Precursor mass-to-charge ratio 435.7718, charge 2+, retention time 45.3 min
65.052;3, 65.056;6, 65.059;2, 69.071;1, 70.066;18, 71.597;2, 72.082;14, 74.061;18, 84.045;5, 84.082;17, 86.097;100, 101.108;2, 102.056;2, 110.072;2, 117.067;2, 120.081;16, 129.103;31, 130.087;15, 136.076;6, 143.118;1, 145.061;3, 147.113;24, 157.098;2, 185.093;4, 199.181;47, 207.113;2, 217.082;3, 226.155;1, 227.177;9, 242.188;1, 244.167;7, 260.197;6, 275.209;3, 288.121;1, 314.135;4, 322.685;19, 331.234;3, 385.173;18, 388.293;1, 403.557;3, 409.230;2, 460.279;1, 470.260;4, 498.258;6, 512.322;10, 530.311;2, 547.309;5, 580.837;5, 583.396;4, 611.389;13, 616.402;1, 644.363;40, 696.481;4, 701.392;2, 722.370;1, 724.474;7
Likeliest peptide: IIPSEAIK
Confidence in the match: 99%
Could also be: none
Mods: none
Elemental formula: C40H71N9O12
Theoretical neutral mass: 869.5222 Da
Bonds covered: 6 of 7
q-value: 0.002
Protein: carbonyl reductase (NADPH) (NEMVEDRAFT_v1g238099, A7RGK5)
Location: 148-155
Organism: Nematostella vectensis
Fragment matches:
147.113: y1
260.197: y2
331.234: y3
460.279: y4
547.309: y5
644.363: y6
322.685: y6^2+
227.177: b2
129.103: y1-H2O
130.087: y1-NH3
242.188: y2-H2O
199.181: a2
157.098: int. PS-CO
185.093: int. PS
217.082: int. SE
288.121: int. SEA
314.135: int. PSE
385.173: int. PSEA
498.258: int. PSEAI
70.066: imm. P
84.045: imm. E-H2O
84.082: imm. K-NH3
86.097: imm. L/I
101.108: imm. K
102.056: imm. E

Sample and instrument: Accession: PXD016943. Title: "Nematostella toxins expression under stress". This sample is of Nematostella vectensis origin. The study asks how abiotic stress affects venom (toxin) production in the sea anemone Nematostella vectensis from populations along a latitudinal cline. For proteomics, female polyps from a Massachusetts and a North Carolina population were exposed to a combined stress (heat, salinity, UV) or kept at control conditions, and their proteomes were compared by label-free quantification, with control and stress samples run in pairs and technical triplicates. The sample: material: whole polyps (3 females pooled); strain: North Carolina population; treatment: control (20 °C, normal conditions). Protein cleavage by trypsin. The measurements used Q Exactive as the mass spectrometer and HCD for fragmentation.